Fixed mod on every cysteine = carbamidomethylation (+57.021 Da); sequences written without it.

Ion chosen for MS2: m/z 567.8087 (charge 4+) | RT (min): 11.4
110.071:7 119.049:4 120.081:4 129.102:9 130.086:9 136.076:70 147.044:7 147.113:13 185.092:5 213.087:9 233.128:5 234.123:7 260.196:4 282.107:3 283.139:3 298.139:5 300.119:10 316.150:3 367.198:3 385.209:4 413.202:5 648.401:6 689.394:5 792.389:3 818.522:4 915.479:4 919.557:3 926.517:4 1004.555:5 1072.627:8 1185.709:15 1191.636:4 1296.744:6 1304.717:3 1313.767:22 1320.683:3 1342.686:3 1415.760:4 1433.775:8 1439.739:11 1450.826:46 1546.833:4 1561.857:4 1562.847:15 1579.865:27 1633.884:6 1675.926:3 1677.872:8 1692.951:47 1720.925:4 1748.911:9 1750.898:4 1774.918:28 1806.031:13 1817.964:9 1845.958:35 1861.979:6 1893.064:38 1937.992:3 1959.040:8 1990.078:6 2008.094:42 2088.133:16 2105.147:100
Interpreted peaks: 2105.147 = y18, 136.076 = imm Y, 1692.951 = y14, 1450.826 = y12, 2008.094 = y17, 1893.064 = y16, 1579.865 = y13, 1313.767 = y11, 2088.133 = y18-NH3, 1185.709 = y10, 1562.847 = y13-NH3, 1806.031 = y15, 147.113 = y1, 300.119 = internal PDS, 130.086 = y1-NH3, 213.087 = internal PD, 129.102 = y1-H2O, 1072.627 = y9, 110.071 = imm H, 1990.078 = y17-H2O, 1296.744 = y11-NH3, 298.139 = internal DSI-H2O, 233.128 = a2, 1004.555 = y17++, 413.202 = internal PDSI, 185.092 = internal PD-CO, 689.394 = y6, 120.081 = imm F, 260.196 = y2, 1561.857 = y13-H2O, 316.150 = internal DSI, 1937.992 = b16, 282.107 = internal PDS-H2O, 1675.926 = y14-NH3
Top hit: YPDSILEHQIQVRPFNALK, confident
PTMs: none; Elemental formula: C104H162N28O29; Matched intensity: 73%; Bonds covered: 14 of 18; Precursor neutral mass: 2267.206 Da; Order not fixed by the main ion series: Q11-R13, P14-N16

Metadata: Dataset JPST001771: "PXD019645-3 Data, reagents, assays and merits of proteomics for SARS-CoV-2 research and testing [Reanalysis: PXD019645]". The sample: material: cells. The peptides result from digestion with trypsin. The instrument in this experiment was Orbitrap Fusion Lumos.